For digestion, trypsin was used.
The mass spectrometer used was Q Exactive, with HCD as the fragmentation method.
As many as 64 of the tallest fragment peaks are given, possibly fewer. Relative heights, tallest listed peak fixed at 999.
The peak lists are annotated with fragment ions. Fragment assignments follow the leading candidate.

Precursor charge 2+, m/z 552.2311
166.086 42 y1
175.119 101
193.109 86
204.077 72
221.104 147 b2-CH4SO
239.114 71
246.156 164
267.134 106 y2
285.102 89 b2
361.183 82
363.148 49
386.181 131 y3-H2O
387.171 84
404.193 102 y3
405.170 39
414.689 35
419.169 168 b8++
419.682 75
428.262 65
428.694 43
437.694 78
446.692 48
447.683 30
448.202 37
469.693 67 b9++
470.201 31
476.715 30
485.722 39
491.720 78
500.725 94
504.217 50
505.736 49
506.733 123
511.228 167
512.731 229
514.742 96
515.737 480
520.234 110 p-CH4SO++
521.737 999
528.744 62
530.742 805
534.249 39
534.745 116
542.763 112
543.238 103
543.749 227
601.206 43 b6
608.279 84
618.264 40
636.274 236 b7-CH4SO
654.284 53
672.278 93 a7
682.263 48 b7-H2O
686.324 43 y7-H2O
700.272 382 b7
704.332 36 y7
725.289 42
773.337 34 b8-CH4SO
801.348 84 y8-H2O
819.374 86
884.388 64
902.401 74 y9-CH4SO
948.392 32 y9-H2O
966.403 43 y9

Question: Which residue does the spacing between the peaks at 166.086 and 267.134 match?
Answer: The observed gap, 101.048, agrees with the residue mass of threonine (T), 101.048.

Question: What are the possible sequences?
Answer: HM[+15.9949]DGSGVHTF, 0.99

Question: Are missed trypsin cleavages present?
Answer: Zero missed sites.

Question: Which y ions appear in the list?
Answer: y1, y2, y3, y7 and y9.

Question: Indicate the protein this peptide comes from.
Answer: Catalase (LOC104241039, A0A1U7Y628, Nicotiana sylvestris), residues 201 to 210 (shared; other genes: 4).

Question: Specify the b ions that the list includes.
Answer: b2, b6, b7, b8 and b9.